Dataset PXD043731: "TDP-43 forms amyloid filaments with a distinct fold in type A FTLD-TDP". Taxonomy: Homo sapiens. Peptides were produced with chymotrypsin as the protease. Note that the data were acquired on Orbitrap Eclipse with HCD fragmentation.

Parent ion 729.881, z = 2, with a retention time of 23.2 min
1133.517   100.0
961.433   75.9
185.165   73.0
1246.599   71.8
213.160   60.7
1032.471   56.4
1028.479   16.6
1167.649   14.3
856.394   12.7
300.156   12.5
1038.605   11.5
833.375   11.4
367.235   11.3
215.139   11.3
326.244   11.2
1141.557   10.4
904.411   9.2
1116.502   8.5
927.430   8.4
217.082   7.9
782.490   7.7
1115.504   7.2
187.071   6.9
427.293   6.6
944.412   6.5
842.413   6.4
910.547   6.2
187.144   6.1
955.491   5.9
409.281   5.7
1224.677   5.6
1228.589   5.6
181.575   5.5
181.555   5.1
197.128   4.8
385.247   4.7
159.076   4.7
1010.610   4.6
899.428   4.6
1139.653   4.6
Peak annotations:
y7 833.375
y8 +A 904.411
y9 +G 961.433
y10 +A 1032.471
y11 +T 1133.517
y12 +I 1246.599
b2 +VI 213.160
b3 +I 326.244
b4 +T 427.293
b8 782.490
b9 +Q 910.547
b10 +Q 1038.605
b11 +E 1167.649
b12 +G 1224.677
y2-H2O 217.082
y9-NH3 944.412
y11-H2O 1115.504
y11-NH3 1116.502
y12-H2O 1228.589
b4-H2O 409.281
a2 185.165
a10 1010.610
a11 1139.653
internal-EG-CO 159.076
internal-EG 187.071
internal-IT-CO 187.144
internal-IT-H2O 197.128
internal-IT 215.139
Possible sequences:
- VIITAGARQQEGES 99%
Elemental formula: C60H103N19O23
Monoisotopic mass: 1457.7474 Da
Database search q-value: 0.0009